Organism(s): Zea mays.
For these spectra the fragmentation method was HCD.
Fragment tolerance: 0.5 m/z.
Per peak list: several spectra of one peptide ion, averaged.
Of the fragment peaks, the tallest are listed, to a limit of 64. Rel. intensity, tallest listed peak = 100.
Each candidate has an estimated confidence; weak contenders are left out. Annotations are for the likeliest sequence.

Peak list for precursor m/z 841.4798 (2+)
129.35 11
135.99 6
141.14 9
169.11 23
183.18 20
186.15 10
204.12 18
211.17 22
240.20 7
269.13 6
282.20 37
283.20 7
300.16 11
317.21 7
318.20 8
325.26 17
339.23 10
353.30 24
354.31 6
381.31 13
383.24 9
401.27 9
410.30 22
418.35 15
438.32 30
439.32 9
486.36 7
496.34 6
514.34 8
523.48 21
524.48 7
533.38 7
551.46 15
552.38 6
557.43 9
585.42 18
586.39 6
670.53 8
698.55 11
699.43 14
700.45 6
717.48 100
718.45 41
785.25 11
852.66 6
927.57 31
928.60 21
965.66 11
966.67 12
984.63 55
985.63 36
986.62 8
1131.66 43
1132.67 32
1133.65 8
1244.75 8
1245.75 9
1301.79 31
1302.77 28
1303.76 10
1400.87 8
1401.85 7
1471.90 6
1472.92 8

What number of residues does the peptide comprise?
The peptide has 17 residues.

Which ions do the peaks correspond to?
717.48	y7
984.63	y10
1131.66	y11
718.45	y7 M+1
282.20	b3
985.63	y10 M+1
1132.67	y11 M+1
1301.79	y13
927.57	y9
438.32	b5
1302.77	y13 M+1
353.30	a4
410.30	a5
211.17	b2
523.48	a6
928.60	y9 M+1
183.18	a2
204.12	y2
551.46	b6
418.35	y4
699.43	y7-H2O
381.31	b4
966.67	y10-H2O
698.55	b7
785.25	y16 2+
965.66	b10
300.16	y3-NH3
186.15	y2-H2O
439.32	b5 M+1
557.43	y11-H2O 2+
401.27	y4-NH3
670.53	a7
1244.75	y12
1400.87	y14
1401.85	y14 M+1
317.21	y3
852.66	b9
552.38	b6 M+1
1471.90	y15

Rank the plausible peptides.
{"LPAVGLFGPIPSDTLGK": "firm, 99%"}

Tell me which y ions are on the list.
y2, y3, y4, y7, y9, y10, y11, y12, y13, y14, y15 and y16.